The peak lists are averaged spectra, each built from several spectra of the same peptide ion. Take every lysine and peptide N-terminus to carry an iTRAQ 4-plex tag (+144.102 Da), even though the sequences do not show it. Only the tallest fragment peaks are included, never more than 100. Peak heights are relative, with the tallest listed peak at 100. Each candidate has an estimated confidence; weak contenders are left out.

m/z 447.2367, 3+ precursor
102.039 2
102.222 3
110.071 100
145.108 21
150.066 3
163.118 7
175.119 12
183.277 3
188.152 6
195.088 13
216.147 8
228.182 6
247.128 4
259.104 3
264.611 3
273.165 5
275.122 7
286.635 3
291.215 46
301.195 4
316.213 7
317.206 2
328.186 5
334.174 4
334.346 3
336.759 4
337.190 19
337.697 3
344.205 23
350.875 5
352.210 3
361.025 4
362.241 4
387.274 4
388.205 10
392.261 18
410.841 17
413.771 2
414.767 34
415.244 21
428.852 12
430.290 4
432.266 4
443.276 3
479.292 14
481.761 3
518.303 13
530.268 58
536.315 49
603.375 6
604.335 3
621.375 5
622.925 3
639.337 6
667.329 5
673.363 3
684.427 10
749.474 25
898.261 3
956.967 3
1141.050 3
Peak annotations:
291.215	y1+
392.261	y2+
479.292	y3+
536.315	y4+
673.363	y5+
337.190	y5++
216.147	b1+
273.165	b2+
344.205	b3+
415.244	b4+
530.268	b5+
667.329	b6+
334.174	b6++
518.303	y4-H2O+
328.186	y5-H2O++
188.152	a1+
316.213	a3+
639.337	a6+
195.088	HG internal
247.128	HH-CO internal
275.122	HH internal
110.071	imm(H)
145.108	intact tag
337.697	y5++ isotope
ID: AGAADHHGSTK, probability 0.99
Formula: C50[13C]6H90N18[15N]2O18; Calculated mass: 1338.6884 Da; Cleavages seen: 10 of 10

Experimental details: organism=Arabidopsis thaliana. Fragmentation | HCD.